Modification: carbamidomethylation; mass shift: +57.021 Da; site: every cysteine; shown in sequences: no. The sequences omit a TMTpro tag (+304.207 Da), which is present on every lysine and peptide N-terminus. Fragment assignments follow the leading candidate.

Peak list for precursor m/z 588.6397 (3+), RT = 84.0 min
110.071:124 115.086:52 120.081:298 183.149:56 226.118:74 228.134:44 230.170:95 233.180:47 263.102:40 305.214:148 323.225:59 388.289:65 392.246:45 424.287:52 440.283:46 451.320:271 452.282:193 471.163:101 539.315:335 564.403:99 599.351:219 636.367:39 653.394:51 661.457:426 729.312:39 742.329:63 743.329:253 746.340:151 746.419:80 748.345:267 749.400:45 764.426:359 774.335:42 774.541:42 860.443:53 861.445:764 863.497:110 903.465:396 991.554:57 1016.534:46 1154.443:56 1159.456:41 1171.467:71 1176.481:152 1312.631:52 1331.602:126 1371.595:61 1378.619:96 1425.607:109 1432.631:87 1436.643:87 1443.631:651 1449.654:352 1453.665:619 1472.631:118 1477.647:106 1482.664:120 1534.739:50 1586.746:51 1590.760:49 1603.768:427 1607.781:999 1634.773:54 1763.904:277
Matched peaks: none made
Proposed peptide: not identified

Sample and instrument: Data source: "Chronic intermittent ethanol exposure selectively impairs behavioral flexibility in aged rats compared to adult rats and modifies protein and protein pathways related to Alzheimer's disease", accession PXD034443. Species of origin: Rattus norvegicus. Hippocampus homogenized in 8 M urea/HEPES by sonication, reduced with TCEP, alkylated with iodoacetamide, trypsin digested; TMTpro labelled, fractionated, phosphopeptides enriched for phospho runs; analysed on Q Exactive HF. Experimental condition: material: hippocampus; time: young adult (8 weeks old at start); tmt mix: ethanol gavage and water gavage rats; fraction: 19. Proteolytic enzyme: trypsin. Acquisition instrument: Q Exactive HF.